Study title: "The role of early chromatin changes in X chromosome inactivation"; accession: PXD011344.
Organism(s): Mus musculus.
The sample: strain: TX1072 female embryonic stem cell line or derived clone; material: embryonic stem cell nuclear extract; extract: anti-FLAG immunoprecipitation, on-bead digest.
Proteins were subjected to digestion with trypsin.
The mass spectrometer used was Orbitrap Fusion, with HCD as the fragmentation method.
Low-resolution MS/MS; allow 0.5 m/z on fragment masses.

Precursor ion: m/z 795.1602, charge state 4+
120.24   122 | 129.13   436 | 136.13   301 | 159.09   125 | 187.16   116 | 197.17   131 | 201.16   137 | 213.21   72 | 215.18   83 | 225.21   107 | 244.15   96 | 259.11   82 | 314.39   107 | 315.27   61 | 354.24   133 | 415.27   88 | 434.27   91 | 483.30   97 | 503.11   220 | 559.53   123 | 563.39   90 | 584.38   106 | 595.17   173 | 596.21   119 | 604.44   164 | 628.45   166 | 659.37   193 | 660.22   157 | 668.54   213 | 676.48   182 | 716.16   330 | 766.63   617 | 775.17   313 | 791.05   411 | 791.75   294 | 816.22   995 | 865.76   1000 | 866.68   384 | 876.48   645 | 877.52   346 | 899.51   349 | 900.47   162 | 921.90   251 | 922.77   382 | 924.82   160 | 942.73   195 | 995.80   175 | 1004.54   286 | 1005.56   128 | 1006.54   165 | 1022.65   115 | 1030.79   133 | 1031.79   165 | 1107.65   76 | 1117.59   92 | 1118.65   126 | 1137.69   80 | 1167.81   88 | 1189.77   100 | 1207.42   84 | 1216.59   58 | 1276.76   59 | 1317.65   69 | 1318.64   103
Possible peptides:
* (-17.03)-QLEETQHDKDQLVVTIEALKAELEQMR: 99%
Mods: cyclisation to pyroglutamate on the N-terminus; Chemical formula: C136H225N37O48S; Cleavages seen: 17 of 26; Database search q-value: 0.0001; Source protein: Liprin-alpha 1 (Ppfia1, B8QI33); Protein positions: 513-539; Precursor neutral mass: 3176.612 Da; Stretches of unproven order: Q1-L2, Q6-D8, K9-D10, L12-V13, I16-E17, A21-E22, Q25-R27
Marked peaks:
120.24   122 = unknown | 129.13   436 = unknown | 136.13   301 = unknown | 159.09   125 = unknown | 187.16   116 = unknown | 197.17   131 = a2 | 201.16   137 = unknown | 213.21   72 = unknown | 215.18   83 = unknown | 225.21   107 = b2 | 244.15   96 = unknown | 259.11   82 = unknown | 314.39   107 = unknown | 315.27   61 = unknown | 354.24   133 = b3 | 415.27   88 = unknown | 434.27   91 = y3 | 483.30   97 = b4 | 503.11   220 = y8^2 | 559.53   123 = y9^2 | 563.39   90 = y4 | 584.38   106 = b5 | 595.17   173 = unknown | 596.21   119 = unknown | 604.44   164 = b10^2 | 628.45   166 = unknown | 659.37   193 = unknown | 660.22   157 = unknown | 668.54   213 = b11^2 | 676.48   182 = y5 | 716.16   330 = y12^2 | 766.63   617 = y13^2 | 775.17   313 = unknown | 791.05   411 = precursor-H2O^4 | 791.75   294 = unknown | 816.22   995 = y14^2 | 865.76   1000 = y15^2 or y22^3 | 866.68   384 = unknown | 876.48   645 = y7 | 877.52   346 = y7 iso1 | 899.51   349 = y23^3 | 900.47   162 = unknown | 921.90   251 = y16^2 or b16-H2O^2 | 922.77   382 = unknown | 924.82   160 = unknown | 942.73   195 = unknown | 995.80   175 = b17^2 | 1004.54   286 = y8 | 1005.56   128 = y8 iso1 | 1006.54   165 = unknown | 1022.65   115 = unknown | 1030.79   133 = unknown | 1031.79   165 = unknown | 1107.65   76 = y19^2 | 1117.59   92 = y9 | 1118.65   126 = unknown | 1137.69   80 = unknown | 1167.81   88 = unknown | 1189.77   100 = unknown | 1207.42   84 = b10 | 1216.59   58 = unknown | 1276.76   59 = unknown | 1317.65   69 = unknown | 1318.64   103 = b11-NH3